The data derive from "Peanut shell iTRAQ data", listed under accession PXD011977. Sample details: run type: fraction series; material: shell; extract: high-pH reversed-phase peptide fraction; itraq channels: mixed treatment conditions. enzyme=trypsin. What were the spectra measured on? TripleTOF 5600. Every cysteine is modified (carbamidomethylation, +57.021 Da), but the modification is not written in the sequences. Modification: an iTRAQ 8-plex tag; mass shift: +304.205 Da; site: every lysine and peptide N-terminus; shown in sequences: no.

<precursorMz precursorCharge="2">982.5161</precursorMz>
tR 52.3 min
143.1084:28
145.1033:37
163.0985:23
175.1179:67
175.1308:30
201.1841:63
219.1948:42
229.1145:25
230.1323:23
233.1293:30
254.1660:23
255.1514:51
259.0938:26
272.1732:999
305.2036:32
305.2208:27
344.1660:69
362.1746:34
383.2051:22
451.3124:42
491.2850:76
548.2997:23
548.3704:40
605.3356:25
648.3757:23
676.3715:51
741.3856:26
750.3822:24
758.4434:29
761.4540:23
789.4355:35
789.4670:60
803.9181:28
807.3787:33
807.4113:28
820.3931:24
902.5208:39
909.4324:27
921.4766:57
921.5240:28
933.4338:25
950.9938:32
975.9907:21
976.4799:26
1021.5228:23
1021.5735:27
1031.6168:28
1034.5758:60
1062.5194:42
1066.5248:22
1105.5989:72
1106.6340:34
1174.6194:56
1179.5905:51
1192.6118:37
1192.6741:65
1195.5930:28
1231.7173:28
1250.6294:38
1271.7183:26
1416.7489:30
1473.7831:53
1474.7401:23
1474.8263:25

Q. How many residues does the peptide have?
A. Length: 15 residues.

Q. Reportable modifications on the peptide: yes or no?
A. No, there is none to report.

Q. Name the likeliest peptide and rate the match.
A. WGGALIELSAFQDPR
ID confidence: 99%

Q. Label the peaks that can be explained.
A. 175.12 y1; 272.17 y2; 820.39 y7; 1062.52 y9; 1416.75 y13; 1473.78 y14; 491.29 b1; 548.30 b2; 605.34 b3; 676.37 b4; 789.47 b5; 902.52 b6; 1031.62 b7; 1231.72 b9; 254.17 y2-H2O; 255.15 y2-NH3; 648.38 a4; 761.45 a5

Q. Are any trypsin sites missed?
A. No.

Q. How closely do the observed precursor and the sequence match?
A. m/z calculated: 982.5308. Resulting error: -14.9 ppm.